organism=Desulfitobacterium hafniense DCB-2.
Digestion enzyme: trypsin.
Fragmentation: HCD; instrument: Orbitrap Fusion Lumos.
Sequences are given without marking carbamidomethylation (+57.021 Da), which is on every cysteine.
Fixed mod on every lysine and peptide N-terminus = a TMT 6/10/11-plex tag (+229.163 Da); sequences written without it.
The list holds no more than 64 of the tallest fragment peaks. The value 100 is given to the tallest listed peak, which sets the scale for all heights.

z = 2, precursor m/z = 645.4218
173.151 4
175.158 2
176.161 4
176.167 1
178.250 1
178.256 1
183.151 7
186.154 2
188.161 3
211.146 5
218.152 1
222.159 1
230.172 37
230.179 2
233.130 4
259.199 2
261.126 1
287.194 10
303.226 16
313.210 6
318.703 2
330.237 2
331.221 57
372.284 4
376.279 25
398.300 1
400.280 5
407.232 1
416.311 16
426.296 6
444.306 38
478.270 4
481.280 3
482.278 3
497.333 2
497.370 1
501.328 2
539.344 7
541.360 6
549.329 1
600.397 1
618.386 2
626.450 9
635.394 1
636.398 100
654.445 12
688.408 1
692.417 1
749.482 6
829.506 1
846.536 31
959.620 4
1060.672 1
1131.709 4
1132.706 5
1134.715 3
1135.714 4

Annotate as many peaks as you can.
183.15 int IP-CO | 211.15 int IP | 230.17 intact tag | 233.13 int PY-CO | 261.13 int PY | 303.23 a1+ | 331.22 b1+ | 376.28 y1+ | 416.31 a2+ | 426.30 b2-H2O+ | 444.31 b2+ | 539.34 y2+ | 541.36 b3+ | 618.39 y3-H2O+ | 626.45 a4+ | 636.40 y3+ | 654.45 b4+ | 749.48 y4+ | 829.51 y5-NH3+ | 846.54 y5+ | 959.62 y6+

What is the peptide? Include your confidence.
TIPIPYK
Confidence: 0.99
Alternatives: none close

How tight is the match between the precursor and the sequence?
Calc. m/z 645.4153, error +10.1 ppm.

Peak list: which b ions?
b1, b2, b3 and b4.

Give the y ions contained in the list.
y1, y2, y3, y4, y5 and y6.